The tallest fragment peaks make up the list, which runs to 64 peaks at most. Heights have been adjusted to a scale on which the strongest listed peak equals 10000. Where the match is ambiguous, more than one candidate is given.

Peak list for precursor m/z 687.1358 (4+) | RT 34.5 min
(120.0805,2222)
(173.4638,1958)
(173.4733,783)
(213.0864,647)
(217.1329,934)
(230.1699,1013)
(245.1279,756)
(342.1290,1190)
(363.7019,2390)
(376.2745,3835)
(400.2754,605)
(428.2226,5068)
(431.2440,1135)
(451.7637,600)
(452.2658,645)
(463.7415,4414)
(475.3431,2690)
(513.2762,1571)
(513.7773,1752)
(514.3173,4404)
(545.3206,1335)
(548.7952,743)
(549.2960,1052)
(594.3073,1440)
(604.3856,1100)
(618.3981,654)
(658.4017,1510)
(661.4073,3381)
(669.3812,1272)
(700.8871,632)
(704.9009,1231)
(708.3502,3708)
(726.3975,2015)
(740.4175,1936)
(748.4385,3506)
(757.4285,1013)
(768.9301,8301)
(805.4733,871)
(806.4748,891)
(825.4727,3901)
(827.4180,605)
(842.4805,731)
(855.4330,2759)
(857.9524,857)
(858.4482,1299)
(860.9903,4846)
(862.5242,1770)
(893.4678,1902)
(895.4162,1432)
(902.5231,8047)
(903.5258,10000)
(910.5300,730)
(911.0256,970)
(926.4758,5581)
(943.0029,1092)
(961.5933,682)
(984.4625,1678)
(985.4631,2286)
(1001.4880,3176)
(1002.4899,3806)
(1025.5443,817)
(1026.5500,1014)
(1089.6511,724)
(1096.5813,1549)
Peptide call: unassigned

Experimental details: Taxon: Thermochaetoides thermophila. Recorded for this sample: strain: CGMCC 3.17990; material: mycelium; medium: CCM medium; time: 3 days growth; temperature: 30, 50 and 55 °C mixed in one TMT set; fraction: 6. Cleavage enzyme: trypsin. Spectra from Q Exactive Plus, fragmentation method HCD.